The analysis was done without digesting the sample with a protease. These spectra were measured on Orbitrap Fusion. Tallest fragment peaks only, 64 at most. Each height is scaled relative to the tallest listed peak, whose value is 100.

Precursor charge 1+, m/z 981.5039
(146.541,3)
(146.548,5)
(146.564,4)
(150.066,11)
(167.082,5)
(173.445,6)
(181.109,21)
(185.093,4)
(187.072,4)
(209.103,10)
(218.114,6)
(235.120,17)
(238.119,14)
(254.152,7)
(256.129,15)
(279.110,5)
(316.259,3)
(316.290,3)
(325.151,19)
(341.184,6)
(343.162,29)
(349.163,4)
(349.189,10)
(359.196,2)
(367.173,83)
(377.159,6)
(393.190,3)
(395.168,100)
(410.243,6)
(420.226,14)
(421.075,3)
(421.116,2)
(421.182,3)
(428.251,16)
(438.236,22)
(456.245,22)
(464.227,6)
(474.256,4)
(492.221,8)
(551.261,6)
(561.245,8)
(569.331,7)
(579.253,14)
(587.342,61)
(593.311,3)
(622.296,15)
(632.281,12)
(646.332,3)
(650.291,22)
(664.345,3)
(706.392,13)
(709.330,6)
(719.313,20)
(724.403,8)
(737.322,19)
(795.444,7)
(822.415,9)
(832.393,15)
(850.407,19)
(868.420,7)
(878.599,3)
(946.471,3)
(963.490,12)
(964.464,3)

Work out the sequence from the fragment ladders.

The precursor, m/z 981.5039 with charge state 1+, has neutral mass 980.497 Da.

The y ions, taken from the C-terminus, build up from water plus a proton (19.018):
y? 587.342: +568.324 = a gap of unknown composition
y? 724.403: +137.061 = H
y? 795.444: +71.041 = A
Intact peptide (MH+) less the final y ion: 186.06 = maybe W, or A + D, or E + G; order not shown

In the b series, reading runs from the N-terminus and begins at a proton (1.007):
b? 187.072: +186.065 = maybe W, or A + D, or E + G; order not shown
b? 395.168: +208.096 = maybe A + H; order not shown
b? 492.221: +97.053 = P
b? 579.253: +87.032 = S
b? 650.291: +71.038 = A
b? 737.322: +87.031 = S
b? 850.407: +113.085 = L/I
From the end of the b ladder to the whole peptide (MH+, less water): 113.09 = L/I

These singly charged ions give only part of the sequence: {186.065}AHPSASLL. I and L are not distinguished.

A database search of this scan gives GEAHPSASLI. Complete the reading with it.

- GE: calculated 186.064, observed 186.065
The whole peptide comes to 980.493 Da, against 980.497 measured.

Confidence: 0.99
Labelled peaks: 395.17 = b4 | 367.17 = a4 | 587.34 = y6 | 343.16 = internal PSAS | 456.25 = internal PSASL | 650.29 = b7 | 181.11 = internal AH-CO | 719.31 = b8-H2O | 737.32 = b8 | 850.41 = b9 | 235.12 = internal HP | 622.30 = a7 | 256.13 = internal PSA | 832.39 = b9-H2O | 238.12 = internal PSA-H2O | 579.25 = b6 | 706.39 = y7-H2O | 963.49 = parent-H2O | 632.28 = b7-H2O | 209.10 = internal AH | 822.42 = a9 | 561.25 = b6-H2O | 492.22 = b5 | 724.40 = y7 | 569.33 = y6-H2O | 795.44 = y8 | 464.23 = a5 | 551.26 = a6 | 709.33 = a8 | 167.08 = internal PS-H2O | 185.09 = internal PS | 187.07 = b2 | 393.19 = internal AHPS | 359.20 = internal SASL